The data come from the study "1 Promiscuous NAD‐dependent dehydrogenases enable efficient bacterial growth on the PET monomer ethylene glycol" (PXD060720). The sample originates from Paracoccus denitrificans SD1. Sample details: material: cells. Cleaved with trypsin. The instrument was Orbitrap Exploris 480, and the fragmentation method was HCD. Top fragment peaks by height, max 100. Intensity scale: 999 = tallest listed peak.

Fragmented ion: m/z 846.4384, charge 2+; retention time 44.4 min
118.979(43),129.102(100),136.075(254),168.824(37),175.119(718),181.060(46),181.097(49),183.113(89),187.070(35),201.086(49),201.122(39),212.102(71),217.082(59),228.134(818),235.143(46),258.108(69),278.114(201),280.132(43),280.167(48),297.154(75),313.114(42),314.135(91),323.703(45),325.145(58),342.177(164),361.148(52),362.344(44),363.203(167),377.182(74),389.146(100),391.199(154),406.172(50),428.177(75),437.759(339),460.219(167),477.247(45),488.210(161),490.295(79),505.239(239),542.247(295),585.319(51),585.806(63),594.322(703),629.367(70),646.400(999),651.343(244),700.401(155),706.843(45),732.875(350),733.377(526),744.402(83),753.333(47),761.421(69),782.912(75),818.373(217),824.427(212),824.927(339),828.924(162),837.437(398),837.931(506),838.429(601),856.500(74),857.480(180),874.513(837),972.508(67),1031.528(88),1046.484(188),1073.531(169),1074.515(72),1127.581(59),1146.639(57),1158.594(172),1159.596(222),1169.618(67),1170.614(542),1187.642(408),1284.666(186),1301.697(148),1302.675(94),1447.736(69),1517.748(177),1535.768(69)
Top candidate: GAVYNPTDIDTTIRR (prob. 99%)
PTMs: none | Theoretical neutral mass: 1690.8638 Da | Error: -0.9 ppm | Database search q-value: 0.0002 | Source protein: Outer membrane protein assembly factor BamA (bamA, A1B971) | Protein's organism: Paracoccus denitrificans | Measured neutral mass: 1690.862 Da
Marked peaks:
y1: 175.119
y5: 646.400
y6: 761.421
y7: 874.513
y7++: 437.759
y10: 1187.642
y10++: 594.322
y11: 1301.697
y11++: 651.343
y12++: 732.875
b3: 228.134
b4: 391.199
b5: 505.239
b8: 818.373
b10: 1046.484
b14: 1517.748
y5-NH3: 629.367
y6-NH3: 744.402
y7-H2O: 856.500
y7-NH3: 857.480
y8-NH3: 972.508
y10-H2O: 1169.618
y10-NH3: 1170.614
y10-H2O++: 585.319
y10-NH3++: 585.806
y11-NH3: 1284.666
y12-NH3: 1447.736
b5-NH3: 488.210
a4: 363.203
a5: 477.247
parent-H2O++: 837.437
parent-NH3++: 837.931
internal-NP: 212.102
internal-TD: 217.082
internal-YN: 278.114
internal-PTD: 314.135
internal-VYN: 377.182
internal-NPTD: 428.177
internal-PTDID: 542.247
imm Y: 136.075
y12++ M+1: 733.377
parent-NH3++ M+1: 838.429